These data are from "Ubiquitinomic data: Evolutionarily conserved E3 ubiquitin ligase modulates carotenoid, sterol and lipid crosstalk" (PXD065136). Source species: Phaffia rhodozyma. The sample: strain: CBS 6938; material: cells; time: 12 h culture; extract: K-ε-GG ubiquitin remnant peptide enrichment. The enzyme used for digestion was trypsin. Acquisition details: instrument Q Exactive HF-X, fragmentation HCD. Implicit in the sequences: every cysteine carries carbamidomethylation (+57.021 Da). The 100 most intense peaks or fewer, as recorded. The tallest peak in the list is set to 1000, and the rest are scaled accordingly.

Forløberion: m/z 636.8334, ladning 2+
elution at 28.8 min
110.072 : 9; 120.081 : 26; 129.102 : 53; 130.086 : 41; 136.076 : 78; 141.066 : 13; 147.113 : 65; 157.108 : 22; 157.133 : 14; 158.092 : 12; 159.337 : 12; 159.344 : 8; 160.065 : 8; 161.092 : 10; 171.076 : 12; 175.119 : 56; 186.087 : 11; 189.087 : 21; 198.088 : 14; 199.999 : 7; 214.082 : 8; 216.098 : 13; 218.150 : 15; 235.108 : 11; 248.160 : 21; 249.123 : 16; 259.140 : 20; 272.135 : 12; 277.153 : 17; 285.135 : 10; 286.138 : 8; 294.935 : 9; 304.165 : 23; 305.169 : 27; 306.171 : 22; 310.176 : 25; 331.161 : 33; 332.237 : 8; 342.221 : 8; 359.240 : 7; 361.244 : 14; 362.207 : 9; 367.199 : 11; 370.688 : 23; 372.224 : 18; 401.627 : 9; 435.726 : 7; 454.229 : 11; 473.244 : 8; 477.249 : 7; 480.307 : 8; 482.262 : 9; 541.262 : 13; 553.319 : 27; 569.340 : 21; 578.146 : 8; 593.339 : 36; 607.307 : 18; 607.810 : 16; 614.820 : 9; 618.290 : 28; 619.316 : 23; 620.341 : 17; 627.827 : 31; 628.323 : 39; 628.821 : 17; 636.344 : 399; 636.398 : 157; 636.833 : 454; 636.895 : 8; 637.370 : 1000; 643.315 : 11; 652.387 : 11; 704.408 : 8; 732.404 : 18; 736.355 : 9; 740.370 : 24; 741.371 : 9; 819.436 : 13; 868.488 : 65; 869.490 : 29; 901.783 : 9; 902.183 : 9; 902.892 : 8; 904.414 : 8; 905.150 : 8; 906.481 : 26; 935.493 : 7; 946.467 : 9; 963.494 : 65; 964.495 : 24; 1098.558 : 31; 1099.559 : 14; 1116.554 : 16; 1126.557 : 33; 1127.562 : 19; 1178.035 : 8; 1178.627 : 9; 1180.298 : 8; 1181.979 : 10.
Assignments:
ion	m/z
y1 +K	147.11
y2 +Y	310.18
y3 +G	367.20
y4 +S	454.23
y5 +S	541.26
y10	1116.55
b5	619.32
b6 +I	732.40
b7 +S	819.44
b9 +SG	963.49
b10 +Y	1126.56
y1-H2O	129.10
y1-NH3	130.09
y10-H2O	1098.56
b9-NH3	946.47
b9-H2O++	473.24
a6	704.41
a9	935.49
prec-H2O++	627.83
prec-NH3++	628.32
prec++	636.83
imm. Y	136.08
prec-NH3++ isotope	628.82
b9 isotope	964.50
y10-H2O isotope	1099.56
b10 isotope	1127.56
Match: RPTTYISSGYK, probability 0.99
Modifications: none
Elemental formula: C57H89N15O18
Calculated mass: 1271.6510 Da
Error: +1.0 ppm
Intensity explained: 30%
Order taken from the database: P2-Y5